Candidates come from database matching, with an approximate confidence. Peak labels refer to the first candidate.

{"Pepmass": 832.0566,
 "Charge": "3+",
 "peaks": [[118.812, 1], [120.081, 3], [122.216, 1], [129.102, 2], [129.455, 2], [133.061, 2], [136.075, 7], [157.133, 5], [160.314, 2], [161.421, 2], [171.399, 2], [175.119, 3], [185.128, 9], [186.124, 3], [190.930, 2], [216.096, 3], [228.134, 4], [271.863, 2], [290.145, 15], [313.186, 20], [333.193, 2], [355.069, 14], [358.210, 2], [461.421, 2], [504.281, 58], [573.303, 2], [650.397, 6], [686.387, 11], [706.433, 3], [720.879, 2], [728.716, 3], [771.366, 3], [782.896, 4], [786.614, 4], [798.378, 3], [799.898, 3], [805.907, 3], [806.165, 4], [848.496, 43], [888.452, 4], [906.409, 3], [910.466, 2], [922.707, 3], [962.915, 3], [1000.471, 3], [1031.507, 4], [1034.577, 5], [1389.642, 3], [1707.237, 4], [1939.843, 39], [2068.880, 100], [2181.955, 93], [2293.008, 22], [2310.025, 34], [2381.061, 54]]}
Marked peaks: 175.119 = y1+ +R; 290.145 = y2+ +D; 1031.507 = y9+; 1939.843 = y16+; 2068.880 = y17+ +E; 2181.955 = y18+ +L; 2310.025 = y19+ +Q; 2381.061 = y20+ +A; 185.128 = b2+ +IA; 313.186 = b3+ +Q; 2293.008 = y19-NH3+; 157.133 = a2+; 216.096 = int NT; 228.134 = int IN
Ranking:
- IAQLEEELEEEQGNTELINDR, carrying a sodium ion in place of a proton (+21.982 Da) at an undetermined site (40%)

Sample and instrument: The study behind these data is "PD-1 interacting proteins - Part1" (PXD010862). Sample from Mus musculus. Proteolysis was carried out with trypsin. What were the spectra measured on? Orbitrap Fusion Lumos. Processing: isotope clusters collapsed and converted to charge 1; other peaks left as measured.